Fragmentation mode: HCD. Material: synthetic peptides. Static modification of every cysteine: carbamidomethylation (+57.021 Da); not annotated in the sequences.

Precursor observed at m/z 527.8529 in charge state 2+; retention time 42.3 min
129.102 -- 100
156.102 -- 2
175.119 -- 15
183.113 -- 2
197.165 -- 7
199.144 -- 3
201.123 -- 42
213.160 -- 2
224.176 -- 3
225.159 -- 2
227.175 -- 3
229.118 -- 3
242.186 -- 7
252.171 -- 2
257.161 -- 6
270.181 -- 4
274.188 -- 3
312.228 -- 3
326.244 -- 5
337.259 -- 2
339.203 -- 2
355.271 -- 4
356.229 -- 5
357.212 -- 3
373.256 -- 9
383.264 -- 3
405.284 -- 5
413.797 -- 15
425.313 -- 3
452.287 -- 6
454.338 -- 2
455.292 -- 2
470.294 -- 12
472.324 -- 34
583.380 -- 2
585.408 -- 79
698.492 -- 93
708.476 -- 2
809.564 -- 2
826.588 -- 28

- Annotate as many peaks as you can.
  y1 at 175.119 | VV internal at 199.144 | a2 at 201.123 | IV internal at 213.160 | LI internal at 227.175 | b2 at 229.118 | IK internal at 242.186 | y2-17 at 257.161 | y2 at 274.188 | IVV internal at 312.228 | LIV internal at 326.244 | b3-18 at 339.203 | IKL internal at 355.271 | y3-17 at 356.229 | b3 at 357.212 | y3 at 373.256 | y7-17(2+) at 405.284 | y7(2+) at 413.797 | LIVV internal at 425.313 | b4-18 at 452.287 | KLIV internal at 454.338 | b4 at 470.294 | y4 at 472.324 | b5 at 583.380 | y5 at 585.408 | y6 at 698.492 | y7-17 at 809.564 | y7 at 826.588

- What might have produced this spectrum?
  DIKLIVVVR, secure

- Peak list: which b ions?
  b2, b3, b4 and b5.

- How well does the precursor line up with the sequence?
  The mass error is +0.2 ppm, as the calculated m/z is 527.8528.

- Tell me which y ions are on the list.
  y1, y2, y3, y4, y5, y6 and y7.

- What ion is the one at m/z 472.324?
  m/z 472.324, ion y4, the last 4 residues (VVVR), charge 1+.